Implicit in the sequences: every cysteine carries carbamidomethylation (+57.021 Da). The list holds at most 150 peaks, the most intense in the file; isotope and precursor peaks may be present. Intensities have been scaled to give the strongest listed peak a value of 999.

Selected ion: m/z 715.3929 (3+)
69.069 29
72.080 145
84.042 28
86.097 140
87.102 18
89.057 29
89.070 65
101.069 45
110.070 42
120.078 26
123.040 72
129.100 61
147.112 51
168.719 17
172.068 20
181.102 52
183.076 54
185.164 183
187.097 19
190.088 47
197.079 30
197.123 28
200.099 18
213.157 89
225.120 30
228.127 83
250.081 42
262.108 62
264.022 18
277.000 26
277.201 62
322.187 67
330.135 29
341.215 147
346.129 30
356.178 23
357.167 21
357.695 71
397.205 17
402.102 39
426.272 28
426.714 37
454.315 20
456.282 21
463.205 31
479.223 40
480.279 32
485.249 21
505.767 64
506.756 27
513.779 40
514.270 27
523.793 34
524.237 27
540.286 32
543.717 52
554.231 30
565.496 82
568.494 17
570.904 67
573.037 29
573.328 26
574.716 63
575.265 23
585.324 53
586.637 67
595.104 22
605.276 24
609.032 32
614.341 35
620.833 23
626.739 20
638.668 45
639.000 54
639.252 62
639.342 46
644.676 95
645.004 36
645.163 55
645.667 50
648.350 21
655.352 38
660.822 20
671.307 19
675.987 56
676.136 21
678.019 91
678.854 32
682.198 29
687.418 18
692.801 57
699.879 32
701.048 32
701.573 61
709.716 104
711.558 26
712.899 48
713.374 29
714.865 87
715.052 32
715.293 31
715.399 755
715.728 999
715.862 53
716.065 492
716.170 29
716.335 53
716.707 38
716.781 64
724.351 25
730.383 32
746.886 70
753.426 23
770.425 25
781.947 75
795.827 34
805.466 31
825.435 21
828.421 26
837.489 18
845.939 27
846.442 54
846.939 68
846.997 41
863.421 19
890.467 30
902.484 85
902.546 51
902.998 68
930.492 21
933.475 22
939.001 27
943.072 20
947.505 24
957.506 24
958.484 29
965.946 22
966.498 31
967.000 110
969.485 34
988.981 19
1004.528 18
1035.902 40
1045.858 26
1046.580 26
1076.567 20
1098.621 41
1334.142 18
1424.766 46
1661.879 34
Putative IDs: {"LVQIEHALTAVGSGQTSLGIK + a sodium ion in place of a proton (+21.982 Da) (site open)": "40%"}
Ion assignments: 185.164 -> a2, 341.215 -> b3, 72.080 -> imm. V, 86.097 -> imm. L/I, 709.716 -> precursor-NH3(3+), 644.676 -> y19(3+), 213.157 -> b2, 902.484 -> y18(2+), 846.939 -> y17(2+) 2nd isotope, 322.187 -> internal HAL, 505.767 -> b9-NH3(2+), 846.442 -> y17(2+) isotope, 147.112 -> y1, 101.069 -> imm. Q, 110.070 -> imm. H, 645.004 -> y19(3+) isotope, 523.793 -> y11(2+), 699.879 -> b14(2+), 966.498 -> y19(2+), 845.939 -> y17(2+), 514.270 -> b9(2+), 1046.580 -> y11, 770.425 -> y16(2+), 957.506 -> y19-H2O(2+), 947.505 -> y10, 930.492 -> y10-NH3

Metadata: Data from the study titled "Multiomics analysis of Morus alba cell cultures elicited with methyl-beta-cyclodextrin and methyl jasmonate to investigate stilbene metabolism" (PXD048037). The sample was sourced from Morus alba. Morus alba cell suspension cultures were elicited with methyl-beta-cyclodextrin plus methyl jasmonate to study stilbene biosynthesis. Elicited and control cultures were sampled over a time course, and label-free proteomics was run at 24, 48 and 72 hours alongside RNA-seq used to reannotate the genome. Recorded for this sample: material: suspension culture cells; extract: total protein, phenol extraction, tryptic digest. Proteins were cut into peptides with trypsin. Instrument = 6550 iFunnel Q-TOF LC/MS; fragmentation = CID.